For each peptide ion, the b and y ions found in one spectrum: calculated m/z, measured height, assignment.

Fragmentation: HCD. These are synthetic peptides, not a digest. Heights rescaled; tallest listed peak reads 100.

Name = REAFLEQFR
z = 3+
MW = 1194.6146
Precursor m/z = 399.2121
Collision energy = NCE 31
# mz;Int.;Ion
175.119;87.8;y1
286.151;21.1;b2
290.148;0.4;y4++
309.174;3.3;b5++
322.187;21.0;y2
357.188;42.9;b3
373.695;2.4;b6++
450.246;59.9;y3
504.257;100.0;b4
579.289;49.4;y4
617.341;21.9;b5
692.373;13.5;y5
746.383;8.3;b6
END

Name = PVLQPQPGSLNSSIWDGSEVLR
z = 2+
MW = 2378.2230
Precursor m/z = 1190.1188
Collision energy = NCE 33
# mz;Int.;Ion
175.119;25.5;y1
197.128;100.0;b2
288.203;8.8;y2
310.213;62.8;b3
387.271;8.3;y3
438.271;54.5;b4
535.324;10.0;b5
603.346;5.4;y5
660.367;95.6;y6
663.382;11.6;b6
738.378;3.8;y13++
775.394;13.7;y7
858.931;30.7;y16++
961.474;26.2;y8
971.487;8.3;y18++
1074.558;11.5;y9
1161.590;16.2;y10
1248.622;21.1;y11
1362.665;24.3;y12
1475.749;10.7;y13
1619.802;10.8;y15
1716.855;79.7;y16
1941.966;56.7;y18
END

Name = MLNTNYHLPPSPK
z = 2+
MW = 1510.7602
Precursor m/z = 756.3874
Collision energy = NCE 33
# mz;Int.;Ion
147.113;11.7;y1
244.166;23.9;y2
245.132;9.6;b2
331.198;5.9;y3
359.175;2.9;b3
428.250;11.3;y4
460.222;1.7;b4
525.303;100.0;y5
574.265;1.6;b5
577.304;1.9;y10++
634.325;3.3;y11++
638.387;9.2;y6
690.867;1.8;y12++
737.329;2.2;b6
775.446;6.6;y7
874.388;12.5;b7
938.509;7.2;y8
987.472;14.0;b8
1153.600;5.5;y10
1267.643;9.6;y11
END

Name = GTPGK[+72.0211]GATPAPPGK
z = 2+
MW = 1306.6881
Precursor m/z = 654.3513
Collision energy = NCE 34
# mz;Int.;Ion
147.113;4.7;y1
159.076;3.3;b2
204.134;3.0;y2
256.129;0.4;b3
301.187;24.9;y3
313.151;1.3;b4
398.222;2.0;y9++
398.240;100.0;y4
420.217;0.9;b9++
469.277;3.1;y5
498.280;3.9;y10++
513.267;2.9;b5
566.330;17.9;y6
575.317;68.8;y12++
667.377;9.6;y7
738.414;4.7;y8
742.373;0.7;b8
795.436;31.2;y9
910.463;0.7;b10
995.552;5.9;y10
1052.573;17.2;y11
1149.626;9.9;y12
END

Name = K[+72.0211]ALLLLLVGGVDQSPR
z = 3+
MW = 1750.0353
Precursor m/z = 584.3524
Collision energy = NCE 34
# mz;Int.;Ion
175.119;5.7;y1
272.160;3.2;b2
272.172;3.2;y2
359.204;6.5;y3
362.752;1.0;b6++
385.245;11.3;b3
408.204;1.6;y8++
419.294;3.0;b7++
487.262;27.3;y4
497.339;0.8;b9++
498.329;16.9;b4
602.289;26.1;y5
611.413;30.3;b5
701.358;6.4;y6
724.497;39.1;b6
758.379;25.3;y7
815.401;100.0;y8
837.581;12.9;b7
914.469;26.4;y9
1027.553;3.3;y10
END

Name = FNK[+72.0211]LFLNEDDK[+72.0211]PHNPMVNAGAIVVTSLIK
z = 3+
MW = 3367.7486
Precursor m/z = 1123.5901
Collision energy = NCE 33
# mz;Int.;Ion
147.113;11.3;y1
260.197;4.9;y2
262.119;12.1;b2
373.281;3.8;y3
460.313;6.7;y4
462.235;100.0;b3
561.361;16.5;y5
575.319;15.6;b4
597.295;4.1;b9++
660.429;12.8;y6
722.387;8.1;b5
759.497;8.0;y7
872.582;4.2;y8
882.495;5.8;y17++
931.022;12.0;y18++
1000.640;9.2;y10
1031.080;4.2;y19++
1092.525;4.2;b17++
1146.107;4.5;y21++
1185.720;14.3;y12
1210.628;5.1;y22++
1267.650;16.4;y23++
1284.789;4.1;y13
1324.192;7.8;y24++
1397.726;12.6;y25++
1512.882;32.7;y15
1626.925;6.3;y16
1763.984;6.0;y17
1861.036;7.8;y18
END

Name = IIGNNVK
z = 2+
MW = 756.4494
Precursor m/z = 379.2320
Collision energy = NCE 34
# mz;Int.;Ion
147.113;12.2;y1
227.175;9.9;b2
246.181;0.7;y2
266.148;0.3;y5++
284.197;8.3;b3
322.690;0.4;y6++
360.224;0.5;y3
531.289;100.0;y5
644.373;95.9;y6
END